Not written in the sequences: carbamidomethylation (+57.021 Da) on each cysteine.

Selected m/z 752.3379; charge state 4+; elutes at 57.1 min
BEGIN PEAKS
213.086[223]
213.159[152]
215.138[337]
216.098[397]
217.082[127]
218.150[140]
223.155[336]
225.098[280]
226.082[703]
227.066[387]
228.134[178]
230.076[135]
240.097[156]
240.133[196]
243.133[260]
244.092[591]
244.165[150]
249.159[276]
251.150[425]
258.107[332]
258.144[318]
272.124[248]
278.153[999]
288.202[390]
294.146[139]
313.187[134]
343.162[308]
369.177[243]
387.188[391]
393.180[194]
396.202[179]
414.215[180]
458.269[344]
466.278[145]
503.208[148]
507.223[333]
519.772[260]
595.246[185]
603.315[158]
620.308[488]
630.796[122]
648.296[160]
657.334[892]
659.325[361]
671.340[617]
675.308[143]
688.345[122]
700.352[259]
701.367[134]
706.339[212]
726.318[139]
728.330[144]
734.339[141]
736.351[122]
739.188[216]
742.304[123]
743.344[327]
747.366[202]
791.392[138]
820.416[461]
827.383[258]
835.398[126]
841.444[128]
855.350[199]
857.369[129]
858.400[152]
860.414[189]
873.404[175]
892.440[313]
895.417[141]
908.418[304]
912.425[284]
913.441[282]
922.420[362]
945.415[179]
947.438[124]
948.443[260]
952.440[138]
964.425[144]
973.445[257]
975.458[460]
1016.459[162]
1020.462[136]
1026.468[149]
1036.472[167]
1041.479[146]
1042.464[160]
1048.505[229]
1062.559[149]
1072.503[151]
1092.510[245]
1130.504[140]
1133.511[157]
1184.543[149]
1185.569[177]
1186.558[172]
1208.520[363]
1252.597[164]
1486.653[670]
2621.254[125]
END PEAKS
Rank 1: QDPSTTISHHNYHSTDHNNSILNDMK, probability 0.90
Chemical formula: C124H188N40O46S; Calculated mass: 3005.3322 Da; Error: -3.2 ppm; Backbone bonds with an ion: 10 of 25; Protein: Rab GTPase domain-containing protein (A0A3Q0KDD7); Position in protein: 247-272; Measured neutral mass: 3005.322 Da; Order not shown by the fragments: Q1-D2, P3-S8, H10-D16, S20-I21, M25-K26
Peak annotations: 216.098 is a2, 226.082 is b2-18, 227.066 is b2-17, 244.092 is b2, 278.153 is y2, 343.162 is int(LND), 387.188 is int(PSTT), 393.180 is y3, 507.223 is y4, 620.308 is y5, 726.318 is y18^3+, 820.416 is y7, 1020.462 is y17^2+, 1048.505 is y9, 1185.569 is y10

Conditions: The sample originates from Schistosoma mansoni. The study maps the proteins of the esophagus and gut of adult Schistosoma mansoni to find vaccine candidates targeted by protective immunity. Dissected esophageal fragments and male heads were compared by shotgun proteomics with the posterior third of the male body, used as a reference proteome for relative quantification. Recorded for this sample: material: male posterior third (back end); time: adult, 45 days after mouse infection; sex: male. The digesting enzyme was trypsin.